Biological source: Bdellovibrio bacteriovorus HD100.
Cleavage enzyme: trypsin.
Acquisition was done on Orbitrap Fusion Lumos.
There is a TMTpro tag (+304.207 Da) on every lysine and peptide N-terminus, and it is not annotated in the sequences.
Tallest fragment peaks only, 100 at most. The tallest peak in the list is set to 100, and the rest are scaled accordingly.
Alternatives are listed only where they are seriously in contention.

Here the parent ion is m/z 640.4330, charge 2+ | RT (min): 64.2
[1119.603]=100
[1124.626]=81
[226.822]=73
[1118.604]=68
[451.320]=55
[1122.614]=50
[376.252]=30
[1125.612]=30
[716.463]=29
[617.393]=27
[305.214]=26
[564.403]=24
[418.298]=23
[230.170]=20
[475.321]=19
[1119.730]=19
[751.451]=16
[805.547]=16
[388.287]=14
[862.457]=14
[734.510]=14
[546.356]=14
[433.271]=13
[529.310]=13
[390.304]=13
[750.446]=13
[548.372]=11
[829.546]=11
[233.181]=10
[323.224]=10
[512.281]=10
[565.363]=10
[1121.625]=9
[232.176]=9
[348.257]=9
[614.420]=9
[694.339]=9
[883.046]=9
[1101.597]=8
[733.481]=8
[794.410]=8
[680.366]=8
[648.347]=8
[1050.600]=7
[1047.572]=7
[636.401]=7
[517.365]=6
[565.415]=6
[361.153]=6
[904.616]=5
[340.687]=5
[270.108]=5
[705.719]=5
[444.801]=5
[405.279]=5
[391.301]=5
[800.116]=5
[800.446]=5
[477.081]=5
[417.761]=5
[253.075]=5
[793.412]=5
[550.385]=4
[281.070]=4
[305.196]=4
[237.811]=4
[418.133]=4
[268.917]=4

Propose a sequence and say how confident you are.
AVAAVLK
Match probability: 95%

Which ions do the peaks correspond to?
{"451.32": "y1+", "564.40": "y2+", "734.51": "y4+", "805.55": "y5+", "904.62": "y6+", "376.25": "b1+", "475.32": "b2+", "546.36": "b3+", "617.39": "b4+", "716.46": "b5+", "829.55": "b6+", "348.26": "a1+", "305.21": "cleaved tag"}

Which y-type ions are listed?
y1, y2, y4, y5 and y6.

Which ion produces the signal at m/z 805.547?
Peak at m/z 805.547, assigned y5+: the last 5 residues (AAVLK), charge 1+.

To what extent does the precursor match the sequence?
Error in ppm: -0.5 (calculated m/z 640.4333).

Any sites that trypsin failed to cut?
It has none.